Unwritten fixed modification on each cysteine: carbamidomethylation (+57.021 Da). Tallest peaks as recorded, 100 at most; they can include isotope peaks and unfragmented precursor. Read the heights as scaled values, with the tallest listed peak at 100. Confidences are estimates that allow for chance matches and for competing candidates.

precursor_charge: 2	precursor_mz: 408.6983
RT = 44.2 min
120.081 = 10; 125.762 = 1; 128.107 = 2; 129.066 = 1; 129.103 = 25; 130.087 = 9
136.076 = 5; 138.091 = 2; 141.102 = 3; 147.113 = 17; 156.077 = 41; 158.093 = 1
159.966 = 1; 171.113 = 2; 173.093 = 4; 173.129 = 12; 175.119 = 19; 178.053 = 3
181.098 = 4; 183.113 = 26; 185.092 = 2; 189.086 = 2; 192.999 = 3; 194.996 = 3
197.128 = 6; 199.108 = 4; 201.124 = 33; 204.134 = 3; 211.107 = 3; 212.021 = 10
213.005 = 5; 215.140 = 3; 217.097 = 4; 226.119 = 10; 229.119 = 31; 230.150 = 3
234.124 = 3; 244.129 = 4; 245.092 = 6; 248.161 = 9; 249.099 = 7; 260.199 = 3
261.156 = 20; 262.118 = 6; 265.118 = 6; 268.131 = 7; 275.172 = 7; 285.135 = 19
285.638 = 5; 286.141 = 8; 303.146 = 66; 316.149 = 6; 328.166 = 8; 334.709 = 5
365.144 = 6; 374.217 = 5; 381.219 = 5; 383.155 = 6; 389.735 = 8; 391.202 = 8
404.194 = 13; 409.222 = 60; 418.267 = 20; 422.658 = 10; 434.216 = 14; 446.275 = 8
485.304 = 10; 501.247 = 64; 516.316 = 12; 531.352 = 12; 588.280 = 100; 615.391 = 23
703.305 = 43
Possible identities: {"LDSPTFH": "confident, 99%"}
Mass error: +0.8 ppm
Explained intensity: 49%
Bonds covered: 6 of 6
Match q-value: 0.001
Protein match: Basal cell adhesion molecule (BCAM, P50895)
Species: Homo sapiens
Stretches of unproven order: none
Identified fragments: [(120.081, "immonium F"), (156.077, "y1+"), (171.113, "PT-CO internal"), (181.098, "PT-H2O internal"), (185.092, "SP internal"), (199.108, "PT internal"), (201.124, "a2+"), (211.107, "b2-H2O+"), (229.119, "b2+"), (268.131, "SPT-H2O internal"), (285.135, "y2-H2O+"), (286.141, "SPT internal"), (303.146, "y2+"), (316.149, "b3+"), (404.194, "y3+"), (501.247, "y4+"), (588.280, "y5+"), (703.305, "y6+")]

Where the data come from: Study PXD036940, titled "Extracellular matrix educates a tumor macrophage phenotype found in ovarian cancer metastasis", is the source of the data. The sample analysed here came from Homo sapiens. enzyme=trypsin. Instrument used: Q Exactive.